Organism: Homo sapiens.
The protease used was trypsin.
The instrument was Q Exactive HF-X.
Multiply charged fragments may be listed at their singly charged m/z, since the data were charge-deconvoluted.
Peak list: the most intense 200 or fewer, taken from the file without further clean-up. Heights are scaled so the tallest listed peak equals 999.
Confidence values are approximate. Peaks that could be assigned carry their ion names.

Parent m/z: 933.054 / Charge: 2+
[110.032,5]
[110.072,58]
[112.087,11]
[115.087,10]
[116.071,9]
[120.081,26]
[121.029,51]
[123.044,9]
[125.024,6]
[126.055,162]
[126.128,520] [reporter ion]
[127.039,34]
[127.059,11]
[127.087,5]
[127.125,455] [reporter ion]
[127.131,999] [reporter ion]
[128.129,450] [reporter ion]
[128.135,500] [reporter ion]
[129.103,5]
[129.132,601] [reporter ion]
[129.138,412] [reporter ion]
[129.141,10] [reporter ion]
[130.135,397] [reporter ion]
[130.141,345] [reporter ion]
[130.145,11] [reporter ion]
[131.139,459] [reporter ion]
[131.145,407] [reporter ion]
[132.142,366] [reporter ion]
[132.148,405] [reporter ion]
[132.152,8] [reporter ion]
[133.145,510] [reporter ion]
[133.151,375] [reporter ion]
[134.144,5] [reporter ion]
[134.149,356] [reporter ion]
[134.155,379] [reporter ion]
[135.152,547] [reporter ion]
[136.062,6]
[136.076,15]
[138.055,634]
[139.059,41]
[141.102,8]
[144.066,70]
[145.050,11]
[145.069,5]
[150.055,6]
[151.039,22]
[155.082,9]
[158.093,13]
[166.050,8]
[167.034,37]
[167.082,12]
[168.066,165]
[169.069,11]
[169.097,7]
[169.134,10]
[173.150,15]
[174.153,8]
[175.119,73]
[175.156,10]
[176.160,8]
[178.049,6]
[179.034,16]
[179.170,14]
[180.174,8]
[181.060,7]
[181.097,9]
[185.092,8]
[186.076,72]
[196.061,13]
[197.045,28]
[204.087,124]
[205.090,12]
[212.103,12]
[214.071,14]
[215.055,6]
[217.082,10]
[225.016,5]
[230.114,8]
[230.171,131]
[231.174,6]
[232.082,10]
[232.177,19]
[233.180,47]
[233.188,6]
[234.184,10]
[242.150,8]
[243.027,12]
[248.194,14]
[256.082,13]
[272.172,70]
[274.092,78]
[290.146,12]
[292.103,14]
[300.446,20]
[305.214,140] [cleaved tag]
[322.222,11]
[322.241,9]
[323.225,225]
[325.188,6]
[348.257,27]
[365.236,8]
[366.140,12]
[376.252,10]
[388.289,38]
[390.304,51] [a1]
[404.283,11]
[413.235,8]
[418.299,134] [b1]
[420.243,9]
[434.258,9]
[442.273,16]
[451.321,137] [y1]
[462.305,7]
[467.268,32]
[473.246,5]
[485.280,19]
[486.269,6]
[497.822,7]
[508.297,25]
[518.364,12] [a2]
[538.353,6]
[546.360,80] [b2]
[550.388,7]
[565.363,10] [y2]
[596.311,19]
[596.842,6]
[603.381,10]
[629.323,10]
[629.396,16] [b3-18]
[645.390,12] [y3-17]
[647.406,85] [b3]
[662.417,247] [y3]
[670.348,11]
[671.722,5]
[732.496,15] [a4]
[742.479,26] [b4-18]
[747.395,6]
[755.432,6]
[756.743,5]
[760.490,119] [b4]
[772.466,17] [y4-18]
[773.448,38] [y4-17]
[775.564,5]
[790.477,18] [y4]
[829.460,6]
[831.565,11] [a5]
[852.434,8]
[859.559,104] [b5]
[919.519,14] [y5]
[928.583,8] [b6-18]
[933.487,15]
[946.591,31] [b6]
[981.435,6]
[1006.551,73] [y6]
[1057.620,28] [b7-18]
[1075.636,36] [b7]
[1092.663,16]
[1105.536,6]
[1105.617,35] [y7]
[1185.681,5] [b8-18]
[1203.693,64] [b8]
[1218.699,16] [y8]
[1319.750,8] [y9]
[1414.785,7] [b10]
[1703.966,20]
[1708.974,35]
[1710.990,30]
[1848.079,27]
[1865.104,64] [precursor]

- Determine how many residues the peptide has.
  A total of 11 residues.

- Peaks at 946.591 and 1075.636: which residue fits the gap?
  Between the peaks lies a gap of 129.045, matching glutamate (E), for which the residue mass is 129.043.

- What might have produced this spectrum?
  (tmtpro)-LQTLVSEQPNK(tmtpro)
Posterior probability: 99%

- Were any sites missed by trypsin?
  It has none.

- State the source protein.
  Kinectin (KTN1, Q86UP2), residues 717 to 727.

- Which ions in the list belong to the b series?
  b1, b2, b3, b4, b5, b6, b7, b8 and b10.